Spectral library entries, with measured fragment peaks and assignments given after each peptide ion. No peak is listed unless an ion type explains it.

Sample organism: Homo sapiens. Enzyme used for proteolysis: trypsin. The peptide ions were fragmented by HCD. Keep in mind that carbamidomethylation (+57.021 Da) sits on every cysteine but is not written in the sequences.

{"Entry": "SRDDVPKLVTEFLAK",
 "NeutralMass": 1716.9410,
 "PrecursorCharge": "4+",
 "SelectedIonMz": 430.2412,
 "data": [[120.081,580,"imm. F"],[129.102,438,"y1-H2O"],[130.086,155,"y1-NH3"],[147.112,255,"y1"],[200.138,107,"y2-H2O"],[201.123,47,"y2-NH3"],[203.102,19,"int TE-CO"],[218.149,495,"y2"],[226.154,151,"int PK"],[227.112,74,"b2-NH3"],[231.095,19,"int TE"],[233.164,164,"int FL-CO"],[237.601,38,"b4²⁺"],[239.654,51,"y4²⁺"],[244.140,60,"b2"],[261.159,109,"int FL"],[331.233,332,"y3"],[332.198,18,"int FLA"],[335.661,64,"b6²⁺"],[339.237,74,"int PKL"],[359.165,90,"b3"],[438.306,69,"int VPKL"],[447.244,209,"b8-H2O²⁺"],[456.248,120,"b8²⁺"],[474.193,999,"b4"],[478.300,378,"y4"],[505.783,49,"b9²⁺"],[506.284,52,"b9²⁺ iso1"],[539.354,32,"int PKLVT"],[573.261,587,"b5"],[573.343,31,"y10²⁺"],[589.332,98,"y5-H2O"],[607.343,98,"y5"],[668.397,37,"int PKLVTE"],[708.384,32,"y6"],[798.408,86,"b7"],[920.539,82,"y8"]]}
Posterior probability: 99%

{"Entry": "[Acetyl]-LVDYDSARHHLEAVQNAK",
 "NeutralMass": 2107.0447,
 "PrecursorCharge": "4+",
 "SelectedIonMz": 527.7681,
 "data": [[101.071,55,"imm. Q"],[110.071,201,"imm. H"],[128.107,999,"a1"],[129.102,125,"y1-H2O"],[130.086,73,"y1-NH3"],[136.075,218,"imm. Y"],[147.112,190,"y1"],[218.151,41,"y2"],[227.175,256,"a2"],[255.172,57,"b2"],[332.195,40,"y3"],[460.257,60,"y4"],[487.599,44,"y13³⁺"],[487.934,52,"y13³⁺ iso1"],[493.581,42,"b12³⁺"],[505.279,40,"y9²⁺"],[541.254,58,"b9-H2O²⁺"],[559.332,53,"y5"],[580.303,35,"y15³⁺"],[618.633,534,"y16³⁺"],[630.356,103,"y6"],[648.303,52,"b5"],[651.655,250,"y17³⁺"],[730.908,51,"y13²⁺"],[759.402,181,"y7"],[775.381,40,"b13²⁺"],[788.401,120,"y14²⁺"],[869.942,96,"y15²⁺"],[872.505,54,"y8"],[927.444,117,"y16²⁺"]]}
Posterior probability: 99%